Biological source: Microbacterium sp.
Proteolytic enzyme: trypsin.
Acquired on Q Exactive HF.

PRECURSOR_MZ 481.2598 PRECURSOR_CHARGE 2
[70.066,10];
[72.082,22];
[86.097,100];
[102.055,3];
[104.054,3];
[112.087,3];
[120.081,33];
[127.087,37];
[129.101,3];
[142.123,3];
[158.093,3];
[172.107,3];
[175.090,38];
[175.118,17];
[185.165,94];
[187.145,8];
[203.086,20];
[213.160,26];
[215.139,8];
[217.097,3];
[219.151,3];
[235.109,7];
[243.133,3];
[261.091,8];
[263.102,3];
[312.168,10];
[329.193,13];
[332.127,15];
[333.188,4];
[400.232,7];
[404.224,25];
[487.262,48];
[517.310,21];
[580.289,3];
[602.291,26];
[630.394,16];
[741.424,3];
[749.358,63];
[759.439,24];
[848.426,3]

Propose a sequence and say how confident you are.
- LVFDSAPGR, probability 99%

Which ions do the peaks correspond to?
86.097: L/I immonium, 185.165: a2, 749.358: y7, 487.262: y5, 120.081: F immonium, 602.291: y6, 213.160: b2, 72.082: V immonium, 175.118: y1, 329.193: y3, 70.066: P immonium, 312.168: y3-17, 400.232: y4, 235.109: int(FD-28), 263.102: int(FD), 848.426: y8, 112.087: R-17 immonium, 158.093: y1-17
Probably mixed in: AMELIAASR, 2+, precursor 481.26. Ions: 203.086: b2, 332.127: b3, 333.188: y3, 404.224: y4, 517.310: y5, 630.394: y6, 759.439: y7